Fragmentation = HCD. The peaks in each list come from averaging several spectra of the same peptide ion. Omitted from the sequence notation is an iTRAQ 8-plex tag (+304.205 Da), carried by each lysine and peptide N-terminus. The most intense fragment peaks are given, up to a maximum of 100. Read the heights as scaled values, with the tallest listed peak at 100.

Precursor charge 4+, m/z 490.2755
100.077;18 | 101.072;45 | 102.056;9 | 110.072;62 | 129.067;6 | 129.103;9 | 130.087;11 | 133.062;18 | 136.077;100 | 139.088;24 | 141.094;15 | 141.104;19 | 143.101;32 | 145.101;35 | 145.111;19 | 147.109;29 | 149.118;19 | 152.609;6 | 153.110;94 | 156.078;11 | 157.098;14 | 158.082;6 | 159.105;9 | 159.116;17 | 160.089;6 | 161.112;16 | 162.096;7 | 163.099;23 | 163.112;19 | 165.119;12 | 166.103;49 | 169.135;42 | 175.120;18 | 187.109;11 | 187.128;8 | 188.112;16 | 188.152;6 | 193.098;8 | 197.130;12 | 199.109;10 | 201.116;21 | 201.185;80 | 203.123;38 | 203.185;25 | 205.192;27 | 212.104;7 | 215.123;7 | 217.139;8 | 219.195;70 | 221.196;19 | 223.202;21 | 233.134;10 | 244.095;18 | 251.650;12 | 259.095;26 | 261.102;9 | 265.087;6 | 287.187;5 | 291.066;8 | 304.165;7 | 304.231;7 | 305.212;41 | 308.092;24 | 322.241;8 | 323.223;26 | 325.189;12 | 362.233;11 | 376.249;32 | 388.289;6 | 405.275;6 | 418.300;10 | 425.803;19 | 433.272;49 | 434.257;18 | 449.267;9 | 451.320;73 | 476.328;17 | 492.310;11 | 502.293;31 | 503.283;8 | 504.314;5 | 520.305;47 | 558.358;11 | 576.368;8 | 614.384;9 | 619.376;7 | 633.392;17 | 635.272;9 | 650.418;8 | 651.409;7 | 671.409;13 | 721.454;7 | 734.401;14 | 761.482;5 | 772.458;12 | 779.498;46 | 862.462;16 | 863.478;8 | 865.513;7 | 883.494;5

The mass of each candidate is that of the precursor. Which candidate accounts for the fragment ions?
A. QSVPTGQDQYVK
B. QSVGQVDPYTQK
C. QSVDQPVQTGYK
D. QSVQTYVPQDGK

C fits best.

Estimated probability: 0.99
Labelled peaks: [(136.077, "immonium Y"), (451.320, "y1"), (433.272, "b1"), (520.305, "b2"), (101.072, "immonium Q"), (305.212, "whole tag"), (502.293, "b2-H2O"), (862.462, "b5"), (734.401, "b4"), (671.409, "y3"), (772.458, "y4"), (325.189, "int(QPV)"), (492.310, "a2"), (614.384, "y2"), (503.283, "b2-NH3"), (863.478, "b5 M+1"), (619.376, "b3"), (405.275, "a1"), (883.494, "y5-NH3")]